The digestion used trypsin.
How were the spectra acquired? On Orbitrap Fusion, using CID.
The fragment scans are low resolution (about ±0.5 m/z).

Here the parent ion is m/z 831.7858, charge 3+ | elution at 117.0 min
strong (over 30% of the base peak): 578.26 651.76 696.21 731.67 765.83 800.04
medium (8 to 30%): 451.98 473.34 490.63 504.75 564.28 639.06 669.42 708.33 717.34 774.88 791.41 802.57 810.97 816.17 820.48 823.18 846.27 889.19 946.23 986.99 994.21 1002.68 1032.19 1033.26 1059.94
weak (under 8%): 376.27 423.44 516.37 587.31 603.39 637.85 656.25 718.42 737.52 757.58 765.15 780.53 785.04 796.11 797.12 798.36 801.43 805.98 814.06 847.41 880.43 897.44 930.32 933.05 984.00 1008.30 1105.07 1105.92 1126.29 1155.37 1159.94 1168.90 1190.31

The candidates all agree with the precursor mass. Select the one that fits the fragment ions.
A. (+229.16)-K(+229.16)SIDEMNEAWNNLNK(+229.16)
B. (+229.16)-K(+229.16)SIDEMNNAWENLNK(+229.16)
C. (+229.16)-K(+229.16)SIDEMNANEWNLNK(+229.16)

B

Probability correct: 99%
Peak annotations: y1 at 376.27, b4^2 at 451.98, b1 at 587.31, y3 at 603.39, b7^2 at 639.06, b2-H2O at 656.25, b8^2 at 696.21, y4 at 717.34, y4 M+1 at 718.42, y10^2 or b9^2 at 731.67, y5 at 846.27, y5 M+1 at 847.41, b11^2 at 889.19, b12^2 at 946.23, b13^2 at 1002.68, y6 at 1032.19, y6 M+1 at 1033.26, b14^2 at 1059.94